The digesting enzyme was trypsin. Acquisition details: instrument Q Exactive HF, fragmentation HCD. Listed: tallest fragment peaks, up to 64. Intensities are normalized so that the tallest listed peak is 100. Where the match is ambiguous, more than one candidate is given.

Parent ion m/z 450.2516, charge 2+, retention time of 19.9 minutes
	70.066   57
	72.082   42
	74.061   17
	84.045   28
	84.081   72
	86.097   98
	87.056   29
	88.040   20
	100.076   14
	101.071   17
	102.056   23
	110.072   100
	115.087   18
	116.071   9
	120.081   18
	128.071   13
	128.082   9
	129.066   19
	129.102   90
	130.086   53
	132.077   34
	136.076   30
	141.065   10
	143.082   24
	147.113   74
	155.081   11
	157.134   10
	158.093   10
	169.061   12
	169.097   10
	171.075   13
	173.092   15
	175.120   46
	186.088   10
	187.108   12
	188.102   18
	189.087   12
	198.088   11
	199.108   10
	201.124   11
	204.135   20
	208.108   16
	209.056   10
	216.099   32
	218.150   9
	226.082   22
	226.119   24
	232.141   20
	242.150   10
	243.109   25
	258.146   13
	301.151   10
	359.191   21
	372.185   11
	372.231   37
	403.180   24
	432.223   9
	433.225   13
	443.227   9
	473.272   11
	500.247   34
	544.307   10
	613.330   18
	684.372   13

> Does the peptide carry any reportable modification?
Nope.

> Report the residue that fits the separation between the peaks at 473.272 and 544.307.
With a residue mass of 71.037, alanine (A) matches the gap of 71.035.

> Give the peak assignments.
70.066	immonium P
74.061	immonium T
84.045	immonium Q-NH3
84.081	immonium K-NH3
86.097	immonium L/I
87.056	a1
101.071	immonium Q
129.102	y1-H2O
130.086	y1-NH3
147.113	y1
226.082	b2-NH3
243.109	b2
258.146	y2-NH3
473.272	y4
544.307	y5

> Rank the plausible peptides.
1. NQLATPQK (confidence 99%)

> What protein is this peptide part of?
Rhomboid domain-containing protein (C09G9.1, Q17871, Caenorhabditis elegans), residues 299 to 306.